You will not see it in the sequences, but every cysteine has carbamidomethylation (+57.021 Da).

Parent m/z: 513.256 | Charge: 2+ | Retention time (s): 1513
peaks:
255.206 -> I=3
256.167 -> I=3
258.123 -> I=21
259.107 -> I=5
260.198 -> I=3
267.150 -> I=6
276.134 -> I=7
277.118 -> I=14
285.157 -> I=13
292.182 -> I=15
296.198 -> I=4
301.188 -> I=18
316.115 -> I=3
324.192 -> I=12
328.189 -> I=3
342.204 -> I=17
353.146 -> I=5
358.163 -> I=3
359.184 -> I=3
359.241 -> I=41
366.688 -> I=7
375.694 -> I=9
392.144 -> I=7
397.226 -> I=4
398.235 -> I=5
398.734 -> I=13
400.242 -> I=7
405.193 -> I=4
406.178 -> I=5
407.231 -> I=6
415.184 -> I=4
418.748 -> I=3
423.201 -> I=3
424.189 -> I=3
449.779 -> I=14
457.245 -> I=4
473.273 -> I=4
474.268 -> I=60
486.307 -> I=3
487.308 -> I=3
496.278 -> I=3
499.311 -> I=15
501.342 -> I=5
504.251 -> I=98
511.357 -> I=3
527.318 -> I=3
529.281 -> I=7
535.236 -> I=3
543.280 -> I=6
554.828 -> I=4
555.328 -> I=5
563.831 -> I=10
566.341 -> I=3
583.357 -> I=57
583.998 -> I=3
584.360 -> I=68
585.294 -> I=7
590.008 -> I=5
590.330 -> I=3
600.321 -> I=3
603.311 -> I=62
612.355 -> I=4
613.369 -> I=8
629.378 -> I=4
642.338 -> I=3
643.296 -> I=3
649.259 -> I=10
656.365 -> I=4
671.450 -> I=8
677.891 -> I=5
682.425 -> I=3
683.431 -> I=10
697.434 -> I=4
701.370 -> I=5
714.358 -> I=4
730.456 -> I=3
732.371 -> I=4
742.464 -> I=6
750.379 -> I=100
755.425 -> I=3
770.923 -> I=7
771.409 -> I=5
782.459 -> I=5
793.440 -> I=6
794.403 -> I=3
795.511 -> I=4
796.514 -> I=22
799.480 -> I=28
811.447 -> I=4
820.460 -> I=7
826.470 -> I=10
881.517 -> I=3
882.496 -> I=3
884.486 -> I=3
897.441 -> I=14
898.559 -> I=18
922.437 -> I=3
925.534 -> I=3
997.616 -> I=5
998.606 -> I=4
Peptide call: QFFEDLAR, very high, 99%
Mods: none | Elemental formula: C47H68N12O14 | Explained intensity: 45% | Source protein: histidine kinase (MXAN_2785, Q1D8M1) | Organism: Myxococcus xanthus | Stretches of unproven order: L6-R8
Ions assigned:
b(2)-H2O: 258.123
b(2)-NH3: 259.107
b(2): 276.134
internal FE: 277.118
internal EDL: 358.163
y(3): 359.241
y(6)-H2O^2+: 366.688
y(6)^2+: 375.694
internal FED: 392.144
b(3)-H2O: 405.193
b(3)-NH3: 406.178
b(3): 423.201
internal FFE: 424.189
y(4)-NH3: 457.245
y(4): 474.268
precursor-H2O^2+: 504.251
y(5)-H2O: 585.294
y(5): 603.311
b(5)-H2O: 649.259
y(6)-H2O: 732.371
y(6): 750.379
y(7): 897.441
Likely co-fragmented peptide: GIIKVGEEVEVVGLRPTQK, charge 4, m/z 513.55; its peaks: y(4) 473.273, b(5) 511.357, y(5) 629.378, y(7) 799.480, b(8) 826.470, b(9) 925.534, y(9) 997.616

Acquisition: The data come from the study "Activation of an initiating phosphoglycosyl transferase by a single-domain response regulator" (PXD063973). Material from Myxococcus xanthus DK 1622 was analysed. Proteins were cut into peptides with trypsin. Acquisition details: instrument Orbitrap Exploris 480, fragmentation HCD.